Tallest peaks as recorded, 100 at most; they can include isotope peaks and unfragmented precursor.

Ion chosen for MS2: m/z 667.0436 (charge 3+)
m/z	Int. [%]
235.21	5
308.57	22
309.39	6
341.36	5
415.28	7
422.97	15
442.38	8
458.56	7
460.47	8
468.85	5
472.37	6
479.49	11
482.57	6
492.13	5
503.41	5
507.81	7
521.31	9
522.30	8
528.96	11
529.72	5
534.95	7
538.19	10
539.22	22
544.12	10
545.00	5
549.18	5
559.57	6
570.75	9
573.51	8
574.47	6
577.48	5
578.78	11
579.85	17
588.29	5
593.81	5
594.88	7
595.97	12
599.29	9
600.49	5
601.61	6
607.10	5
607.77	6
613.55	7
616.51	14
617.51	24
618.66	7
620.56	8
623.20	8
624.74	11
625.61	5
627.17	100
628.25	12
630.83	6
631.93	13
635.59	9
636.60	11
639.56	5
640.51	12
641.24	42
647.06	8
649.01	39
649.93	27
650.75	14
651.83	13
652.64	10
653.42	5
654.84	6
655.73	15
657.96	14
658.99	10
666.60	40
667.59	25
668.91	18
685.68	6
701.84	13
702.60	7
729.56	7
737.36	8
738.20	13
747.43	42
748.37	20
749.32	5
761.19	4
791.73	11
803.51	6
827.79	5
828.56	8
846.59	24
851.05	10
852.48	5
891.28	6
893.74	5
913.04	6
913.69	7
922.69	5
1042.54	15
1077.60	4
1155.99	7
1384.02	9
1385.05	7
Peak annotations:
235.21: a2
422.97: y7++
472.37: b8++
479.49: y8++
528.96: y9++
577.48: y10++
578.78: b10++
579.85: y15+++
599.29: y5-NH3
616.51: y5
627.17: y11++
747.43: b6
748.37: b6 M+1
828.56: b7-H2O
846.59: b7
913.04: b16++
1042.54: b9
First choice: YVRVNDVPVLVEPSTRR (prob. 0.99)
Theoretical neutral mass: 1998.1011 Da; Precursor error: +4.0 ppm; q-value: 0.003; Precursor neutral mass: 1998.109 Da; Order taken from the database: Y1-V2, R3-D6, V11-E12, P13-R16

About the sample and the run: Proteins were proteolysed with trypsin. Spectra from LTQ Orbitrap Elite. Fragment masses are of low resolution, good to about 0.5 m/z.